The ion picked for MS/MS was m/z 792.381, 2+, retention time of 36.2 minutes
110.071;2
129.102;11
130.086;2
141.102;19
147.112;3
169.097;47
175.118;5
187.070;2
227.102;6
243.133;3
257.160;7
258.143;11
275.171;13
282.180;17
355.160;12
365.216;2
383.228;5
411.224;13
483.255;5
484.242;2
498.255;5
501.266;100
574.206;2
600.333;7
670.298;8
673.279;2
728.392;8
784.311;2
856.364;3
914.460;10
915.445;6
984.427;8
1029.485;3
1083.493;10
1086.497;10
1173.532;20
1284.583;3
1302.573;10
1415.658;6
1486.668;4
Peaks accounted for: 147.11 [y1] | 275.17 [y2] | 501.27 [y4] | 600.33 [y5] | 728.39 [y6] | 914.46 [y8] | 1029.49 [y9] | 1086.50 [y10] | 1173.53 [y11] | 1302.57 [y12] | 1415.66 [y13] | 169.10 [b2] | 282.18 [b3] | 411.22 [b4] | 498.26 [b5] | 670.30 [b7] | 856.36 [b9] | 984.43 [b10] | 1083.49 [b11] | 129.10 [y1-H2O] | 130.09 [y1-NH3] | 257.16 [y2-H2O] | 258.14 [y2-NH3] | 483.26 [y4-H2O] | 484.24 [y4-NH3] | 141.10 [a2] | 383.23 [a4] | 187.07 [int(GE)] | 227.10 [int(PE)] | 243.13 [int(LE)] | 355.16 [int(PEQ)]
Best match: PALESGDGEQVPEQK (99%)
PTMs: none; Molecular formula: C66H106N18O27; Explained intensity: 93%; Protein: Ubiquitin carboxyl-terminal hydrolase 5 (Usp5, P56399); Position in protein: 392-406; Protein's organism: Mus musculus; Neutral mass: 1582.747 Da; Order not shown by the fragments: P1-A2, G8-E9, P12-E13

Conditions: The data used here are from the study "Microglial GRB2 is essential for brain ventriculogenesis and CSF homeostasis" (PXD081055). Biological source: Mus musculus. The sample: material: whole brain; genotype: wild type (Grb2 fl/fl control). Protein digestion was performed with trypsin. The instrument was Q Exactive Plus, and the fragmentation method was HCD.